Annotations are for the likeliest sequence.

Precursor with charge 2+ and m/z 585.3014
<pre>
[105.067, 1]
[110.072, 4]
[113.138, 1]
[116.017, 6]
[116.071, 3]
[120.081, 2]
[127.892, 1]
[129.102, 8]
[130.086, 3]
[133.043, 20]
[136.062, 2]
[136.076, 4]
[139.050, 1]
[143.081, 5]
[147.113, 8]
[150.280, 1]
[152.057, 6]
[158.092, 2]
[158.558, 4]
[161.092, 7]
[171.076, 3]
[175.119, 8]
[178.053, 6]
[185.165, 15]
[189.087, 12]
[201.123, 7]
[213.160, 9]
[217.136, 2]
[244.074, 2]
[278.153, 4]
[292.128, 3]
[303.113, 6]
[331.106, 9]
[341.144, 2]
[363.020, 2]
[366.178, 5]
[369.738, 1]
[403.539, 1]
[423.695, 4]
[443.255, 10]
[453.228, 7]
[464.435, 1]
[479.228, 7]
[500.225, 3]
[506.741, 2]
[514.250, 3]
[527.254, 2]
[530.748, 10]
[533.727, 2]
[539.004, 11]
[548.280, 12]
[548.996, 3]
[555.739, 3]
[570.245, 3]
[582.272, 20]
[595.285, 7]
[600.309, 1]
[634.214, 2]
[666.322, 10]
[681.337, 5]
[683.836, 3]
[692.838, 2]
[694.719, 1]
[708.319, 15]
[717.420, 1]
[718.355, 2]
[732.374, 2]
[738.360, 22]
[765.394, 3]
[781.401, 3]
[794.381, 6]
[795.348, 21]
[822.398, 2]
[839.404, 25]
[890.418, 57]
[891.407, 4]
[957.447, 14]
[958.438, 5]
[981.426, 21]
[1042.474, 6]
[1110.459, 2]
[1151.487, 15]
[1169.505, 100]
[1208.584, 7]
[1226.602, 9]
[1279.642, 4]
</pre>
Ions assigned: 175.119 (y1), 595.285 (y5), 666.322 (y6), 794.381 (y7), 957.447 (y8), 479.228 (y8(2+)), 213.160 (b2), 158.092 (y1-NH3), 527.254 (y9-NH3(2+)), 185.165 (a2), 120.081 (imm(F)), 136.076 (imm(Y))
What it could be:
  VIYQAGFTDR (90%)
PTMs: none; Chemical formula: C53H80N14O16; Precursor error: +0.5 ppm; Matched intensity: 13%; Source protein: G/U mismatch-specific DNA glycosylase (mug, P0A9H1); Position in protein: 40-49; Protein's organism: Escherichia coli; Observed mass: 1168.588 Da; Order taken from the database: V1-I2, G6-D9

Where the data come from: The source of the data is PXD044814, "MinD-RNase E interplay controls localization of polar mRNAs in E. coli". The sample originates from Escherichia coli. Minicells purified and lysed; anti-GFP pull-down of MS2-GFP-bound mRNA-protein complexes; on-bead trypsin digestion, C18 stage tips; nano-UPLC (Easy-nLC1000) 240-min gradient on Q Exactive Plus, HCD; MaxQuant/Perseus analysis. Experimental condition: strain: chi1488 (minicell-producing); material: minicells (cell poles); extract: anti-GFP pull-down of MS2-GFP-bound RNA, on-bead tryptic digest. Enzyme: trypsin. The measurements were made on Q Exactive Plus. Fragments with a clear isotope pattern were recalculated as singly charged ions.